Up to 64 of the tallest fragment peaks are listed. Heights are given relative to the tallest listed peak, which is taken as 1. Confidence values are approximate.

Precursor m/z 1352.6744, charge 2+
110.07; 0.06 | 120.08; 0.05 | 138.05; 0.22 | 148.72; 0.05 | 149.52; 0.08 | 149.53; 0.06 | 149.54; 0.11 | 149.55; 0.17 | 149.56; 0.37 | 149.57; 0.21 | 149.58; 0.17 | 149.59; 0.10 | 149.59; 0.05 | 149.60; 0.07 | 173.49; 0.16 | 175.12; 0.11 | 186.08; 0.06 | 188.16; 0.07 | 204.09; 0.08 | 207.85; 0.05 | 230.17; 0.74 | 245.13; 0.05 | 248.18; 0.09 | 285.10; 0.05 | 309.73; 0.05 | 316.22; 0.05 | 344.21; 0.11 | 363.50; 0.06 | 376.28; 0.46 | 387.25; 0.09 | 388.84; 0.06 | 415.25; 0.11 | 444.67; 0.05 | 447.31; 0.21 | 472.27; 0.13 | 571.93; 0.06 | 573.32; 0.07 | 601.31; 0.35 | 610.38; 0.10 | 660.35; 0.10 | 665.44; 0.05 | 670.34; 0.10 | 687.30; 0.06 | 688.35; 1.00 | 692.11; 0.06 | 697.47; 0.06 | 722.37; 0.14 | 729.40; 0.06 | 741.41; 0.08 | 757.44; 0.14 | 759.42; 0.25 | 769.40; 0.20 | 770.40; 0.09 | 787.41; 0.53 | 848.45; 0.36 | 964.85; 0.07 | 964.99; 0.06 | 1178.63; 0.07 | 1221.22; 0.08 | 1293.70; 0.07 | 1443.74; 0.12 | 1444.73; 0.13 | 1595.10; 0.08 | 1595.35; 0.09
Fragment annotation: [(120.08, "Imm-F"), (230.17, "whole tag"), (245.13, "PF internal"), (316.22, "a1"), (344.21, "b1"), (376.28, "y1"), (387.25, "a2"), (415.25, "b2"), (447.31, "y2"), (472.27, "b3"), (573.32, "a4"), (601.31, "b4"), (610.38, "y3"), (660.35, "a5"), (670.34, "b5-H2O"), (687.30, "PPESFE internal"), (688.35, "b5"), (722.37, "y10++"), (757.44, "y4"), (759.42, "a6"), (769.40, "b6-H2O"), (787.41, "b6"), (1443.74, "y10")]
Potential peptides:
1) [TMT6plex]-NAGESVPFTEPPESFEFYAK[TMT6plex] [firm, 99%]
PTMs: a TMT 6/10/11-plex tag on the N-terminus and a TMT 6/10/11-plex tag on K20; Matched intensity: 56%; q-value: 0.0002; Residues the ladder does not order: P7-E10, P11-E16

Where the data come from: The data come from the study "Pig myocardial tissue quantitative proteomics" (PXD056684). Organism(s): Sus scrofa domesticus. Sample conditions: strain: Large White; material: myocardial tissue. The proteins had been digested by trypsin. Data were collected with HCD fragmentation on Orbitrap Fusion.